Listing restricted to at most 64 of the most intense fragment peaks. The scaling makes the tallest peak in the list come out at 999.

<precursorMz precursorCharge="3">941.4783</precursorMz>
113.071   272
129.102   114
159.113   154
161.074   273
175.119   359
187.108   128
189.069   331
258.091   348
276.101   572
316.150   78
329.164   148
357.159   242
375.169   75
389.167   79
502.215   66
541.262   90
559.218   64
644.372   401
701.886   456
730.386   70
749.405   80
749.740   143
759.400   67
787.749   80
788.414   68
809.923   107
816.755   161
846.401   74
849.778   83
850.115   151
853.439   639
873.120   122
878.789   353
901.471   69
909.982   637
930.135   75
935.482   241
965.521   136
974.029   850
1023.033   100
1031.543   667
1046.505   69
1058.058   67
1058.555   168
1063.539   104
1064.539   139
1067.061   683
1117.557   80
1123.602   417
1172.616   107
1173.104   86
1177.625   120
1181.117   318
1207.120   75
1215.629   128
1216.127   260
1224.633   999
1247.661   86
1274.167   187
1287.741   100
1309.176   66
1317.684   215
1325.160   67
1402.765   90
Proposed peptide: GMSVSDLADKLSTDDLNSLIAHAHRR (confidence 99%)
Formula: C117H196N38O41S; Error: -0.4 ppm; Matched intensity: 83%; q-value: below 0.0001; Source protein: MICOS complex subunit MIC60 (IMMT, Q16891); Protein positions: 386-411; Protein's organism: Homo sapiens; Observed mass: 2821.413 Da; Order not fixed by the main ion series: G1-M2, L16-R25
Interpreted peaks:
175.119,y1
1287.741,y11
644.372,y11 2+
1402.765,y12
701.886,y12 2+
759.400,y13 2+
809.923,y14 2+
853.439,y15 2+
909.982,y16 2+
974.029,y17 2+
1031.543,y18 2+
1067.061,y19 2+
1123.602,y20 2+
1181.117,y21 2+
1224.633,y22 2+
1274.167,y23 2+
849.778,y23 3+
1317.684,y24 2+
878.789,y24 3+
189.069,b2
276.101,b3
375.169,b4
1117.557,b11
730.386,y6-NH3
901.471,y16-NH3 2+
965.521,y17-NH3 2+
1023.033,y18-NH3 2+
1058.058,y19-H2O 2+
1058.555,y19-NH3 2+
1215.629,y22-H2O 2+
1216.127,y22-NH3 2+
1309.176,y24-NH3 2+
258.091,b3-H2O
357.159,b4-H2O
559.218,b6-H2O
161.074,a2
935.482,p-H2O 3+
159.113,int. SV-CO
187.108,int. SV
316.150,int. SDL
389.167,int. SVSD
850.115,y23 3+ isotope

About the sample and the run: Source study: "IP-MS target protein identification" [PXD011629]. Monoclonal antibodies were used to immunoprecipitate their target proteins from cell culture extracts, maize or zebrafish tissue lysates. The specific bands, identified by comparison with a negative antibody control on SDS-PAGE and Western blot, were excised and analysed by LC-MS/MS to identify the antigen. Sample conditions: material: SDS-PAGE gel band of immunoprecipitate; treatment: immunoprecipitation with monoclonal antibody; extract: antibody pull-down, in-gel digest. The proteins were cleaved with trypsin. Fragmentation by HCD.